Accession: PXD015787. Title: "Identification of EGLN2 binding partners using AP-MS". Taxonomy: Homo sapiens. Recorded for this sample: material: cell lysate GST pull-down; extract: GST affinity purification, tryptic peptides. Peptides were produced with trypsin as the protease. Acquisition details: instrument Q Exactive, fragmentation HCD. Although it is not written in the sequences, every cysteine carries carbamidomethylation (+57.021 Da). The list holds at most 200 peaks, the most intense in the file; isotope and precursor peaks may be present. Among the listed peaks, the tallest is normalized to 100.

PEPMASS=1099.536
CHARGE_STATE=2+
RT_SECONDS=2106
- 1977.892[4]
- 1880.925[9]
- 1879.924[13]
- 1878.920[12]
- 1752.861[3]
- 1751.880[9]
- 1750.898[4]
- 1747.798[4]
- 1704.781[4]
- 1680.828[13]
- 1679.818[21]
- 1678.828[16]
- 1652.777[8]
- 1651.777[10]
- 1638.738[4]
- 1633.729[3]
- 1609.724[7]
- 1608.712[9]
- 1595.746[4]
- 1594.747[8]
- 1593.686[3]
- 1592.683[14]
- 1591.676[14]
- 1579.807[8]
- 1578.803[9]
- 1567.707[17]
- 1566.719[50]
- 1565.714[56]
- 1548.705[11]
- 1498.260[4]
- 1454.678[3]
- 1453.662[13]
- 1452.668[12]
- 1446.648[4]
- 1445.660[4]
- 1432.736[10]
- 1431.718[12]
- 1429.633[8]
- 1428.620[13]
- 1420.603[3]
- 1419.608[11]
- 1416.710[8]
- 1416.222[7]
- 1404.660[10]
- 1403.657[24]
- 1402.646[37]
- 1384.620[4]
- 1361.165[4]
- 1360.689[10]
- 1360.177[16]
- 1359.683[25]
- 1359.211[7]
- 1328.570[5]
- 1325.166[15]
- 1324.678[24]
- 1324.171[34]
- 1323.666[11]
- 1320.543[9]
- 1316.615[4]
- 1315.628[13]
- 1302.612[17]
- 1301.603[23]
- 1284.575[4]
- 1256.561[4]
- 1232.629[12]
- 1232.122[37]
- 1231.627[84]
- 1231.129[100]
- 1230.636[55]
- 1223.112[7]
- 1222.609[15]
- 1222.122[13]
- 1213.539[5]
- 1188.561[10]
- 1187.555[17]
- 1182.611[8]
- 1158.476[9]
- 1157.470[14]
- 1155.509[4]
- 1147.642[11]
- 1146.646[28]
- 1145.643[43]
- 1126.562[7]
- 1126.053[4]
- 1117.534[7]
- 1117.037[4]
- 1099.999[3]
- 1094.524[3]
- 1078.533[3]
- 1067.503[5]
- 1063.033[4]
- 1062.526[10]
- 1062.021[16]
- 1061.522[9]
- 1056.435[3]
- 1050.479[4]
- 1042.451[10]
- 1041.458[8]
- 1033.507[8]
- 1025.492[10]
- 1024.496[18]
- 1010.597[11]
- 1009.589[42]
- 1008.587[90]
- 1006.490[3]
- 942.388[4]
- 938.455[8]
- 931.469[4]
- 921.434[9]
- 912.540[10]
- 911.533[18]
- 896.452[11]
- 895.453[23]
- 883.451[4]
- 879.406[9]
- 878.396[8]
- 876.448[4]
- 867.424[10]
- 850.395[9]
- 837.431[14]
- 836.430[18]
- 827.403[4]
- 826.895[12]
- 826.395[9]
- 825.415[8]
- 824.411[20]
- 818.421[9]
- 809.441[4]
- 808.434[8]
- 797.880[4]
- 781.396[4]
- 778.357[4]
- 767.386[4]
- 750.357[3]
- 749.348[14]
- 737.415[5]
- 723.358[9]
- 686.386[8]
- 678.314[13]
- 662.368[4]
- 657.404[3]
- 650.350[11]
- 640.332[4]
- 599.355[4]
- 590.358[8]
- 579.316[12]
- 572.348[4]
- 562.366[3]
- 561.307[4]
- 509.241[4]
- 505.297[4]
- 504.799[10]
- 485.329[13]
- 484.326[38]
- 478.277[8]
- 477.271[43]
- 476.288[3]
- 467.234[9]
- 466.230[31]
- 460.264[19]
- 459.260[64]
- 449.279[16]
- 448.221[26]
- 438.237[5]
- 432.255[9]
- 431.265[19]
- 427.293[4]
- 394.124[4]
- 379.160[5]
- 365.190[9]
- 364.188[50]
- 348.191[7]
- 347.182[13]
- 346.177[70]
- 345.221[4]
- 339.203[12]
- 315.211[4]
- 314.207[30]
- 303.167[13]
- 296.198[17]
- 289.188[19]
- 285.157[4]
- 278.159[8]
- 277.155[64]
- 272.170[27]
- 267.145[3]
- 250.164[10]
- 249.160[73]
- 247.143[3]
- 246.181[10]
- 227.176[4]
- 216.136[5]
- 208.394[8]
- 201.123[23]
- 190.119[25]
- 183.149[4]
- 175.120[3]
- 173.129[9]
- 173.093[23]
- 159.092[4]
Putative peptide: not identified